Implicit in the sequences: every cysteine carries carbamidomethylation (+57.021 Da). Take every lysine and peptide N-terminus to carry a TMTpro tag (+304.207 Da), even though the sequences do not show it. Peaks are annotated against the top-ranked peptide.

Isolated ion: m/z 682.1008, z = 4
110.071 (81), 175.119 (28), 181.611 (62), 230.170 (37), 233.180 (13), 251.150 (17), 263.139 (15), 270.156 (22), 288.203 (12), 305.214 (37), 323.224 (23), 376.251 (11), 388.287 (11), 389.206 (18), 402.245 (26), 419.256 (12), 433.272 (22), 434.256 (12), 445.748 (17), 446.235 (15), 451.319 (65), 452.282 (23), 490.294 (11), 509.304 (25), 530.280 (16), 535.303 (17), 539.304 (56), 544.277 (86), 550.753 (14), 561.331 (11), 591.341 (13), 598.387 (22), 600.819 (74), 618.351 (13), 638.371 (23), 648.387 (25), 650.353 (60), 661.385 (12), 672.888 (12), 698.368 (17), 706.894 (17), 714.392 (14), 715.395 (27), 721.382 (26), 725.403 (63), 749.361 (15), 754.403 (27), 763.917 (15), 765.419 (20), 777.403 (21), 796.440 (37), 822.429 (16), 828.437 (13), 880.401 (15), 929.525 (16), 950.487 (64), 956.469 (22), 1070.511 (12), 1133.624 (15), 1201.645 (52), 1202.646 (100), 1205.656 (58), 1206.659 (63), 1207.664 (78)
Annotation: 175.119 (y1 +R), 288.203 (y2 +L), 402.245 (y3 +N), 539.304 (y4 +H), 270.156 (y4(2+)), 638.371 (y5 +V), 725.403 (y6 +S), 796.440 (y7 +A), 956.469 (y8 +C), 1070.511 (y9 +N), 452.282 (b1 +F), 509.304 (b2 +G), 721.382 (b4 +PD), 822.429 (b5 +T), 950.487 (b6 +Q), 544.277 (b7(2+) +H), 600.819 (b8(2+) +L), 650.353 (b9(2+) +V), 706.894 (b10(2+) +L), 763.917 (b11(2+) +N), 828.437 (b12(2+) +E), 251.150 (internal HL), 110.071 (imm. H), 305.214 (cleaved tag)
First choice: FGPDTQHLVLNENCASVHNLR
Estimated probability: 99%
Modified residues: only the fixed ones
Share of listed intensity explained: 45%
Bonds covered: 19 of 20
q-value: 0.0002

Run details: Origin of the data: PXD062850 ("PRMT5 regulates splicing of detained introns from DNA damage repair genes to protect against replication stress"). Sample species: Homo sapiens. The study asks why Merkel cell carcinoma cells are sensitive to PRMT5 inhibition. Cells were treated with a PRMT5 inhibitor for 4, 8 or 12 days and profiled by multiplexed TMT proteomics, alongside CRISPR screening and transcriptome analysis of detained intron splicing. The sample: material: Merkel cell carcinoma cells. Enzymatic digestion was performed using trypsin. Recorded with HCD fragmentation (instrument: Orbitrap Eclipse).